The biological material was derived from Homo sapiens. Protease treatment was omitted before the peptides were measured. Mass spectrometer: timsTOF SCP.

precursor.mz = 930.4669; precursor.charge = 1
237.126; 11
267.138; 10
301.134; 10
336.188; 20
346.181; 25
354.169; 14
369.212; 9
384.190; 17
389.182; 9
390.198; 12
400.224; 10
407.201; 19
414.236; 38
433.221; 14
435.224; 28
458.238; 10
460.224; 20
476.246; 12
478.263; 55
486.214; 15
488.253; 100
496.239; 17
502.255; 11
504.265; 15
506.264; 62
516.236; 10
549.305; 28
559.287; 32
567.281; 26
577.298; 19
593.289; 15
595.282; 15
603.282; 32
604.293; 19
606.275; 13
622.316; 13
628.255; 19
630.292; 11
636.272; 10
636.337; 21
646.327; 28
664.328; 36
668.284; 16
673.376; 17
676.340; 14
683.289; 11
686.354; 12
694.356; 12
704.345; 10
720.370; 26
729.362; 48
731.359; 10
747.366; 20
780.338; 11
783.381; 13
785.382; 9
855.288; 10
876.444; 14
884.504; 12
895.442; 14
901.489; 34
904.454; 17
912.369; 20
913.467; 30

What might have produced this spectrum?
1. YTVAAASTF [99%]

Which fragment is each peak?
* 267.138 = y2
* 354.169 = y3
* 496.239 = y5
* 567.281 = y6
* 435.224 = b4
* 506.264 = b5
* 577.298 = b6
* 664.328 = b7
* 407.201 = y4-H2O
* 488.253 = b5-H2O
* 559.287 = b6-H2O
* 646.327 = b7-H2O
* 747.366 = b8-H2O
* 237.126 = a2
* 336.188 = a3
* 478.263 = a5
* 549.305 = a6
* 636.337 = a7